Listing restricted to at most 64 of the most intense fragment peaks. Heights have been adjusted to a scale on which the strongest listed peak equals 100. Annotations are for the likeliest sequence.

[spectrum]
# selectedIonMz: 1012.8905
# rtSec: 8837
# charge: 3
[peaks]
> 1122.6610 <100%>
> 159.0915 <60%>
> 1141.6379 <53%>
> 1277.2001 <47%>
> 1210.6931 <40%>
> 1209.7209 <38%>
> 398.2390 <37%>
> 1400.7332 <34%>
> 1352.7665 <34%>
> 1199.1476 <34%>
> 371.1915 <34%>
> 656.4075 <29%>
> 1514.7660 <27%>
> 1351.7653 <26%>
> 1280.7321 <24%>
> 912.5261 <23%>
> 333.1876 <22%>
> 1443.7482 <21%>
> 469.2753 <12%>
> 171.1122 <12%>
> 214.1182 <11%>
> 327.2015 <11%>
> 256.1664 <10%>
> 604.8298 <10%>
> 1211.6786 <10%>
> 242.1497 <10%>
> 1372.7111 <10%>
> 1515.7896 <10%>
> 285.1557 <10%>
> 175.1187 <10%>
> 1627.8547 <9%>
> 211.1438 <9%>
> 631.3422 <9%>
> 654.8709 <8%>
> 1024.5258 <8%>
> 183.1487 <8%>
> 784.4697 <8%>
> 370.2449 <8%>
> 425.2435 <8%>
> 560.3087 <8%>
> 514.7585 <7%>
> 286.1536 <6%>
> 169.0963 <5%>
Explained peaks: no ion series assigned
Hits: no confident match

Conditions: Organisms in this study: Alteromonas macleodii and Ruegeria pomeroyi DSS-3. Sample conditions: strain: DSS-3; material: cells; medium: acetate. Proteolysis was carried out with trypsin. Instrument for these spectra: Orbitrap Fusion.